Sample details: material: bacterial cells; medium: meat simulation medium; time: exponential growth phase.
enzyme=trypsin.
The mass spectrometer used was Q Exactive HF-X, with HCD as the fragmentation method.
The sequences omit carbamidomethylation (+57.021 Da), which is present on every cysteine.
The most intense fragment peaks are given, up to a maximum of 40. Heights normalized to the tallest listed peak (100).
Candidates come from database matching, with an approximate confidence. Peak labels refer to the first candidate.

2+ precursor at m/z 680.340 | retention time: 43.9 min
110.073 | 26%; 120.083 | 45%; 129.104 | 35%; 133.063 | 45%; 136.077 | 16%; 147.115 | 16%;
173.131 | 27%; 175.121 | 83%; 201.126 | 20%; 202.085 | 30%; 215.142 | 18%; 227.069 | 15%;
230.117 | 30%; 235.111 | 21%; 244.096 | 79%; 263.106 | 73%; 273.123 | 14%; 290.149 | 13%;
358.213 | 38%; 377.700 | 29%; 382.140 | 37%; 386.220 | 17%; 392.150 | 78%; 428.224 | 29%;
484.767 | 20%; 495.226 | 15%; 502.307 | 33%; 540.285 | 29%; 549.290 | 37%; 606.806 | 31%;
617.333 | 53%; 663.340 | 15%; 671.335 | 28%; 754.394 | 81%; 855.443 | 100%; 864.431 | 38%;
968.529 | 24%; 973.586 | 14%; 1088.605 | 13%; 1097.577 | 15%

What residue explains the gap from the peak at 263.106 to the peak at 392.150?
Taking the difference yields 129.044, in agreement with glutamate (E), residue mass 129.043.

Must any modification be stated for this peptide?
Negative.

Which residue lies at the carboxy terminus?
Arginine, written R.

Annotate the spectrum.
110.07: immonium H, 120.08: immonium F, 175.12: y1, 215.14: LT internal, 235.11: a2, 263.11: b2, 273.12: y2-NH3, 290.15: y2, 377.70: y6^2+, 392.15: b3, 428.22: y7^2+, 484.77: y8^2+, 502.31: y4, 540.29: y9-H2O^2+, 549.29: y9^2+, 606.81: y10^2+, 617.33: y5, 671.34: precursor-H2O^2+, 754.39: y6, 855.44: y7, 968.53: y8, 1097.58: y9

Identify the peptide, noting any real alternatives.
1. FDELTHDLVDR [confident]

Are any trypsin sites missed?
Missed sites: 0.

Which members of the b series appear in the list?
b2 and b3.

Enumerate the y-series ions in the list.
y1, y2, y4, y5, y6, y7, y8, y9 and y10.

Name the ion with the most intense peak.
The annotation at m/z 855.443 is y7, which stands for the last 7 residues (THDLVDR), charge 1+.